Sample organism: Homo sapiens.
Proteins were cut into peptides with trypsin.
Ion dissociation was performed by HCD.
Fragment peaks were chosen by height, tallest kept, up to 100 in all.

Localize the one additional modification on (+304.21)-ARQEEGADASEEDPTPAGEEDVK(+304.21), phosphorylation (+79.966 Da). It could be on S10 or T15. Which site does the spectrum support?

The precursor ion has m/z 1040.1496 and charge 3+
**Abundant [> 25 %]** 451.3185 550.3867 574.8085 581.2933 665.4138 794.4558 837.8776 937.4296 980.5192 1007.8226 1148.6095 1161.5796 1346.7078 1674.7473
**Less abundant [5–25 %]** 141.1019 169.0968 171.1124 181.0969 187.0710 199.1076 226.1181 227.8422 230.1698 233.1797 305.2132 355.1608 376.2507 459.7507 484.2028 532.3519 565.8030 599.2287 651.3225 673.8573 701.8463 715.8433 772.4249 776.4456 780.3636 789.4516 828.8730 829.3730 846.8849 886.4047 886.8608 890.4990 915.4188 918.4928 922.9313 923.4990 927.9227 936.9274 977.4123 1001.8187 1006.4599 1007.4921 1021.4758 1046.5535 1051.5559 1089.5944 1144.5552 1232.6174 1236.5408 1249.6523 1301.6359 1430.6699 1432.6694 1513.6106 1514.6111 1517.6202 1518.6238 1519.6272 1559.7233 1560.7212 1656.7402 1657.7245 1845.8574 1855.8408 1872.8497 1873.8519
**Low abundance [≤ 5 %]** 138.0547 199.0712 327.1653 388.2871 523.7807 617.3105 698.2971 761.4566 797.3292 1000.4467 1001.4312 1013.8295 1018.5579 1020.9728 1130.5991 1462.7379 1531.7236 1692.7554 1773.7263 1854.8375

So it is S10: (+304.21)-ARQEEGADAS(+79.97)EEDPTPAGEEDVK(+304.21). There is a fit between y10^2 at 673.8573, b13^2 at 886.8608 and y10 at 1346.7078 and S10, and none between y10^2 at 673.8573, b13^2 at 886.8608 and y10 at 1346.7078 and T15.

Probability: 99%
Peak identities:
- 837.88: b13-H3PO4^2
- 1148.61: y8
- 451.32: y1
- 581.29: b8^2
- 574.81: y8^2
- 550.39: y2
- 980.52: y6
- 1161.58: b8
- 1674.75: b13-H3PO4
- 1346.71: y10
- 937.43: b15-H3PO4^2 iso1
- 794.46: y4
- 665.41: y3
- 1007.49: precursor-H3PO4^3
- 141.10: PA-CO internal
- 1430.67: b11-H3PO4
- 936.93: b15-H3PO4^2
- 599.23: PAGEED internal
- 169.10: PA internal
- 355.16: PAGE internal
- 780.36: b12-H3PO4^2
- 715.84: b11-H3PO4^2
- 1051.56: y7
- 886.86: b13^2
- 673.86: y10^2
- 171.11: PT-CO internal
- 651.32: b10-H3PO4^2
- 226.12: PAG internal
- 923.50: y5
- 918.49: b5
- 886.40: b14-H3PO4^2
- 1873.85: b15-H3PO4 iso1
- 305.21: whole tag
- 459.75: b5^2
- 789.45: b4
- 1249.65: y9
- 1560.72: b12-H3PO4 iso1
- 199.11: PT internal
- 1872.85: b15-H3PO4
- 484.20: PAGEE internal
- 1559.72: b12-H3PO4
- 376.25: b1
- 187.07: EG internal
- 532.35: b2
- 776.45: y4-H2O
- 1021.48: b17-H3PO4^2 iso1
- 181.10: PT-H2O internal
- 1144.56: b8-NH3
- 565.80: y8-H2O^2
- 1046.55: b7
- 890.50: a5
- 772.42: b4-NH3
- 977.41: b15-NH3^2
- 1232.62: b9
- 1301.64: b10-H3PO4
- 1018.56: a7
- 761.46: a4
- 327.17: TPAG internal
- 1130.60: y8-H2O
- 523.78: b7^2
- 1020.97: b17-H3PO4^2